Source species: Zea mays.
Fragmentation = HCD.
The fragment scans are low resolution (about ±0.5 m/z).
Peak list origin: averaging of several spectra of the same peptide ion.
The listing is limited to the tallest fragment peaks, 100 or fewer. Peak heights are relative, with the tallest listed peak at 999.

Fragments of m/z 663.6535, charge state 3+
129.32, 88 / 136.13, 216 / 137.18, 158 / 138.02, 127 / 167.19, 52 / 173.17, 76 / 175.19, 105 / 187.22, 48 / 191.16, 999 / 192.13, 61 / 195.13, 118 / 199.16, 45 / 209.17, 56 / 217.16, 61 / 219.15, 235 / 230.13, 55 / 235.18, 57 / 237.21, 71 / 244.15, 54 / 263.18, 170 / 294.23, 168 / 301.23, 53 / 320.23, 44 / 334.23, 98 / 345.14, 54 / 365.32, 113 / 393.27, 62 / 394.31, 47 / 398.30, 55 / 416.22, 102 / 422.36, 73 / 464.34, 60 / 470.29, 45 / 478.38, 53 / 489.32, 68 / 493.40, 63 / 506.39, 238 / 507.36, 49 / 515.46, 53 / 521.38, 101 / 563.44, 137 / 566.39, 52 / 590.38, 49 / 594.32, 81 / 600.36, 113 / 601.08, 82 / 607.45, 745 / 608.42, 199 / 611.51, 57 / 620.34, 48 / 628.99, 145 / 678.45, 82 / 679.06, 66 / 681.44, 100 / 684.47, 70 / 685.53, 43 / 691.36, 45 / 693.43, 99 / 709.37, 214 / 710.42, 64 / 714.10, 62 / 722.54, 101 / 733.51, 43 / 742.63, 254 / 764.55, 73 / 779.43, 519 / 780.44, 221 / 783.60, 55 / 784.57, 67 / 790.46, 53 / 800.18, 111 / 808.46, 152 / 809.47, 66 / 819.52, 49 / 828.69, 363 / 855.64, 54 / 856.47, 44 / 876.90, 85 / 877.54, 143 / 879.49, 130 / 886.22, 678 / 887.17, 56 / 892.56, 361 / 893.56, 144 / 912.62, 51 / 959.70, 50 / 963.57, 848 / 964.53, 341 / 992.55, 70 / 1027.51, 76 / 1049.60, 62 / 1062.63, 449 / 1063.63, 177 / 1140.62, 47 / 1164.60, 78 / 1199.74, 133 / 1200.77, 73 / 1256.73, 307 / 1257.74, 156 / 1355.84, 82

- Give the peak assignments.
  - y1, 175.19
- y4, 506.39
- y5, 607.45
- y6, 722.54
- y7, 779.43
- y8, 892.56
- y9, 963.57
- y10, 1062.63
- y11, 1199.74
- y11 2+, 600.36
- y12, 1256.73
- y12 2+, 628.99
- y13, 1355.84
- y13 2+, 678.45
- y14 2+, 714.10
- y16 2+, 800.18
- y17 2+, 828.69
- y18 2+, 886.22
- y19 2+, 959.70
- b2, 219.15
- b3, 334.23
- b6, 563.44
- b9, 790.46
- b10 2+, 464.34
- y5-NH3, 590.38
- a2, 191.16
- y15 2+ or b16 2+, 742.63
- Imm-Y, 136.13
- y4 isotope, 507.36
- y5 isotope, 608.42
- y7 isotope, 780.44
- y8 isotope, 893.56
- y9 isotope, 964.53
- y10 isotope, 1063.63
- y11 isotope, 1200.77
- y12 isotope, 1257.74

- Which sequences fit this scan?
  AFDGDGAVGHVALGDTPYAR
Probability: 99%

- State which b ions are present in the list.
  b2, b3, b6, b9 and b10.

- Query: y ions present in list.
  y1, y4, y5, y6, y7, y8, y9, y10, y11, y12, y13, y14, y16, y17, y18 and y19.